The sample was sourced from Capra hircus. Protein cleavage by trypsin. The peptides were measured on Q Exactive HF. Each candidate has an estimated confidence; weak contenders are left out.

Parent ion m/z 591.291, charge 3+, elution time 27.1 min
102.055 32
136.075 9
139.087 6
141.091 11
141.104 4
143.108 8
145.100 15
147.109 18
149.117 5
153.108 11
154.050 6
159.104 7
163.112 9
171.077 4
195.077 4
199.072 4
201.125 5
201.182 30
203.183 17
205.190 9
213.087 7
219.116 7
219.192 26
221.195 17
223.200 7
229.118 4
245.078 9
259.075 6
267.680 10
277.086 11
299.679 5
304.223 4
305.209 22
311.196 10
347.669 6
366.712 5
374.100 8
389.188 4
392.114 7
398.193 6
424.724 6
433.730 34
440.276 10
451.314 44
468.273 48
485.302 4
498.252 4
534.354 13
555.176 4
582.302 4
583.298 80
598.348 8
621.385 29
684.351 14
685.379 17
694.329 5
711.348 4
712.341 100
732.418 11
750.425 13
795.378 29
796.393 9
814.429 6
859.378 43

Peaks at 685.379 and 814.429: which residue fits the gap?
The residue matching the gap of 129.050 is glutamate (E), residue mass 129.043.

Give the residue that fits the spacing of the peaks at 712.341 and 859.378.
The separation is 147.037, consistent with methionine (M) with oxidation at residue mass 147.035.

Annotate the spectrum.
{"y1 +K[+304.2054]": 451.314, "y2 +M[+15.9949]": 598.348, "y2(2+)": 299.679, "y3 +S": 685.379, "y4 +E": 814.429, "b1 +[+304.2054]-Y": 468.273, "b2 +D": 583.298, "b3 +E": 712.341, "b4 +M[+15.9949]": 859.378, "y2-CH4SO": 534.354, "y2-CH4SO(2+)": 267.680, "y3-CH4SO": 621.385, "y4-CH4SO": 750.425, "b3-H2O": 694.329, "b4-CH4SO": 795.378, "a1": 440.276, "a3": 684.351, "internal VE": 229.118, "internal DE": 245.078, "internal EM[+15.9949]-H2O": 259.075, "internal EM[+15.9949]": 277.086, "imm E": 102.055, "imm Y": 136.075, "intact tag": 305.209}

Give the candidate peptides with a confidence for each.
[+304.2054]-YDEM[+15.9949]VESM[+15.9949]K[+304.2054]
Probability: 99%

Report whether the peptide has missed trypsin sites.
Zero missed sites.

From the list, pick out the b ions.
b1, b2, b3 and b4.

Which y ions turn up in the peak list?
y1, y2, y3 and y4.